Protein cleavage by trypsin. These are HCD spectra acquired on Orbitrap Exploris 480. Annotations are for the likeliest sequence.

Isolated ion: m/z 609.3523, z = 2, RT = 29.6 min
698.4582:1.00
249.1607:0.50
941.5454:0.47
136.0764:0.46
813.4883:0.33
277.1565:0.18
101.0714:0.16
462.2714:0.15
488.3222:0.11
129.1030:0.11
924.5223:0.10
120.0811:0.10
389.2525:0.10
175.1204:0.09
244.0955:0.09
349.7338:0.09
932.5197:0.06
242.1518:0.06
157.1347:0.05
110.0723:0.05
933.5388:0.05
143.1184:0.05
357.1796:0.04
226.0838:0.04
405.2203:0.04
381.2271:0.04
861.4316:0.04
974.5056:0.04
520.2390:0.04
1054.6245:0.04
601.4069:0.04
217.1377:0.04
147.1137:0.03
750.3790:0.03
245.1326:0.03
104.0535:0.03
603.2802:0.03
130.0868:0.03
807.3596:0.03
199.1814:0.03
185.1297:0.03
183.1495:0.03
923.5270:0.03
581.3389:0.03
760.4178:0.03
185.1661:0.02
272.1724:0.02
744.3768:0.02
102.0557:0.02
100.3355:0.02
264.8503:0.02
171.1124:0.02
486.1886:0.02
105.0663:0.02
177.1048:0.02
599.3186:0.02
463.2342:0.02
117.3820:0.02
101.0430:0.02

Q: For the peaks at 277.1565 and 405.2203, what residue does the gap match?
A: It works out to 128.0638, which fits glutamine (Q) (residue mass 128.0586).

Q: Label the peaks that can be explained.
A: 175.12 y1, 389.25 y3, 488.32 y4, 601.41 y5, 698.46 y6, 349.73 y6(2+), 813.49 y7, 941.55 y8, 1054.62 y9, 277.16 b2, 405.22 b3, 520.24 b4, 923.53 y8-18, 924.52 y8-17, 462.27 y8-18(2+), 249.16 a2, 242.15 int LQ, 244.10 int QD, 357.18 int LQD, 101.07 imm Q, 136.08 imm Y

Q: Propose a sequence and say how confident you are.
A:
#1 YLQDPIVTIR (prob. 0.99)

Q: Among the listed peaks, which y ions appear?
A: y1, y3, y4, y5, y6, y7, y8 and y9.

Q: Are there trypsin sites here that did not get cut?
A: No missed sites.

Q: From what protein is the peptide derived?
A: Endonuclease MutS2 (mutS2, A0A6N7IV46, Desulfofundulus thermobenzoicus), residues 181 to 190; number of other genes with the same peptide: 1.